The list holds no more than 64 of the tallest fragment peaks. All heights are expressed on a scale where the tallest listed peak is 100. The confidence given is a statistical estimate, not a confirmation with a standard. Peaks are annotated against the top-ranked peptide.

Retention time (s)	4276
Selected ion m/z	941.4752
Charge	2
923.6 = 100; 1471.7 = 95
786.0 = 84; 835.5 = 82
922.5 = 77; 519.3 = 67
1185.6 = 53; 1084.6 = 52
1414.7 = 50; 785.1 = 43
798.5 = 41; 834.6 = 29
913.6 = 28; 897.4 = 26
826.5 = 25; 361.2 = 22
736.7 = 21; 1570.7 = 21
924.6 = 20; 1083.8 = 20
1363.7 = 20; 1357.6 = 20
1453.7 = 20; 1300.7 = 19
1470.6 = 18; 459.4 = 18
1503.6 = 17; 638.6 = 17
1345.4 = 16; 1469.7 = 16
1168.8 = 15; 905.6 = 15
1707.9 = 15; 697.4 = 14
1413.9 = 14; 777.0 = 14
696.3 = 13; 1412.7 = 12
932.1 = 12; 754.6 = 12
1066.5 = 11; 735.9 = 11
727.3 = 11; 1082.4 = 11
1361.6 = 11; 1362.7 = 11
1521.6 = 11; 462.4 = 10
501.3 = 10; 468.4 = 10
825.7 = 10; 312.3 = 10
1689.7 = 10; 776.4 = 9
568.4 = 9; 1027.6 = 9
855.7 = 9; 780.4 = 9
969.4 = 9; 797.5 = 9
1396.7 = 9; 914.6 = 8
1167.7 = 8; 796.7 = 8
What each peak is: 1471.7 (y(15)), 786.0 (y(16)(2+)), 835.5 (y(17)(2+)), 1185.6 (y(11)), 1084.6 (y(10)), 1414.7 (y(14) or b(15)), 798.5 (y(7) or b(9)), 913.6 (y(8)), 736.7 (y(15)(2+)), 1570.7 (y(16)), 1357.6 (y(13) or b(14)), 1453.7 (y(15)-H2O), 1300.7 (y(12)), 638.6 (y(6)), 697.4 (b(8)), 1066.5 (b(12)-H2O or y(10)-H2O), 468.4 (b(5) or y(4)), 312.3 (b(3)), 1027.6 (y(9)), 855.7 (b(10)), 1396.7 (b(15)-H2O or y(14)-H2O), 914.6 (y(8) isotope)
Assignment: VIVVGGGDTGNDC[+57.0215]LGTSVR[+6.0201] (99%)
Chemical formula: C70[13C]6H130N24O29S; Calculated monoisotopic mass: 1880.9358 Da; Share of listed intensity explained: 45%; Backbone bonds with an ion: 9 of 18; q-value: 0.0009; Residues the ladder does not order: V1-I2, D12-C13, L14-R19

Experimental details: The specimen is from Saccharomyces cerevisiae. Digestion: trypsin. The data come from LTQ Orbitrap. Fragment m/z values are accurate only to about 0.5.